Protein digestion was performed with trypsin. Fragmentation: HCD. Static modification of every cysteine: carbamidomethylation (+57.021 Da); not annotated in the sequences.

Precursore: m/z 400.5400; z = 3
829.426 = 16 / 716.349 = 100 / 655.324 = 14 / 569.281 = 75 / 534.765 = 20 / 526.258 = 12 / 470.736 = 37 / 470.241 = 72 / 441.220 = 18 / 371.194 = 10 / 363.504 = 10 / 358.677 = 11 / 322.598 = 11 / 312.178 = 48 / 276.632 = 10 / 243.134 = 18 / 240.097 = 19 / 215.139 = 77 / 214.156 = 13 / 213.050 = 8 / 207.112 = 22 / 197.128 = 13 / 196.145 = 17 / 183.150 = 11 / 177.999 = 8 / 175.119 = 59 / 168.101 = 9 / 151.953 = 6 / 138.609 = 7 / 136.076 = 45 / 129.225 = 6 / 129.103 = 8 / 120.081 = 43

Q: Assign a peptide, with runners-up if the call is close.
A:
1. LEQLFQEHR - 90%

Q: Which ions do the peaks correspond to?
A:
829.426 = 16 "y6+" / 716.349 = 100 "y5+" / 655.324 = 14 "none" / 569.281 = 75 "y4+" / 534.765 = 20 "y8-H2O++" / 526.258 = 12 "none" / 470.736 = 37 "y7-NH3++" / 470.241 = 72 "y7-H2O++" / 441.220 = 18 "y3+" / 371.194 = 10 "b3+" / 363.504 = 10 "none" / 358.677 = 11 "y5++" / 322.598 = 11 "none" / 312.178 = 48 "y2+" / 276.632 = 10 "y4-NH3++" / 243.134 = 18 "b2+" / 240.097 = 19 "none" / 215.139 = 77 "a2+" / 214.156 = 13 "none" / 213.050 = 8 "none" / 207.112 = 22 "none" / 197.128 = 13 "none" / 196.145 = 17 "none" / 183.150 = 11 "none" / 177.999 = 8 "none" / 175.119 = 59 "y1+" / 168.101 = 9 "none" / 151.953 = 6 "none" / 138.609 = 7 "none" / 136.076 = 45 "none" / 129.225 = 6 "none" / 129.103 = 8 "none" / 120.081 = 43 "F immonium"

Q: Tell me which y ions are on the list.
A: y1, y2, y3, y4, y5 and y6.

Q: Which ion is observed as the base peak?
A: What appears at m/z 716.349 is y5+, namely the last 5 residues (FQEHR), charge 1+.